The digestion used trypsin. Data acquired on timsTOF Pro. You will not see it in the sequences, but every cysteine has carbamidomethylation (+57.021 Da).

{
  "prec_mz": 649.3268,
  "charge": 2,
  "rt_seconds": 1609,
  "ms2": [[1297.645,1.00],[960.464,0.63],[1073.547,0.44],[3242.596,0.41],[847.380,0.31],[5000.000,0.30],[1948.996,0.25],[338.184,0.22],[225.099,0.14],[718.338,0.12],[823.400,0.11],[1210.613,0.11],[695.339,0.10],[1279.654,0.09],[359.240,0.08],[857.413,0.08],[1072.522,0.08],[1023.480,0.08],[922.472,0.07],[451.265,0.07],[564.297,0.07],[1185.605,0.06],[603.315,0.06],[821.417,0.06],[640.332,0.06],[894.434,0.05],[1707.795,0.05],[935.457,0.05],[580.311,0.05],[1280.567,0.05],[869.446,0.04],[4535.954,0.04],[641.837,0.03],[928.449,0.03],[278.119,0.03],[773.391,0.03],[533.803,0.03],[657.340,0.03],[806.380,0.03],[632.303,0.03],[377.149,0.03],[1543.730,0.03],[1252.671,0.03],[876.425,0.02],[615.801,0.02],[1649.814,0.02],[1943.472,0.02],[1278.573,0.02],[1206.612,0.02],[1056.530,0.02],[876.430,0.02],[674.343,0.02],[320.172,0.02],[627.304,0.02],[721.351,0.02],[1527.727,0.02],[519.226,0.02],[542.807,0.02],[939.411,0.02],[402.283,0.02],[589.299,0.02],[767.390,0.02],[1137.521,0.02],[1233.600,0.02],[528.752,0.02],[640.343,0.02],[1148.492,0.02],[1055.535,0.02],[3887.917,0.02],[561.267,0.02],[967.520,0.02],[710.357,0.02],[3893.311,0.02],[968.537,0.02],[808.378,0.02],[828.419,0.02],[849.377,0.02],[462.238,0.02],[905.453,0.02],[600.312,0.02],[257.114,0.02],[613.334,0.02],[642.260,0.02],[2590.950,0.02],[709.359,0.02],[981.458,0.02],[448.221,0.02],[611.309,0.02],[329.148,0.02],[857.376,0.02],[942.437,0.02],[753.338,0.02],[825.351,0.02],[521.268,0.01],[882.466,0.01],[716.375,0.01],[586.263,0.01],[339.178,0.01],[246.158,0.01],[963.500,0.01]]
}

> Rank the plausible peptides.
#1 SHIIEDEDLAR 0.99

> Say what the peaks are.
b(2) (225.099); y(2) (246.158); b(3)-H2O (320.172); b(3) (338.184); y(3) (359.240); b(4) (451.265); b(5) (580.311); y(5) (603.315); b(6) (695.339); y(6) (718.338); b(7)-H2O (806.380); y(7) (847.380); b(8) (939.411); y(8) (960.464); y(9)-H2O (1055.535); y(9)-NH3 (1056.530); y(9) (1073.547); y(10) (1210.613); precursor (1297.645)

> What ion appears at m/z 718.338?
m/z 718.338, ion y(6), the last 6 residues (DEDLAR), charge 1+.

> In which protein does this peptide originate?
Uncharacterized protein (EDS130_LOCUS26304, A0A814XG90, Adineta ricciae), residues 104 to 114 (shared; other genes: 8).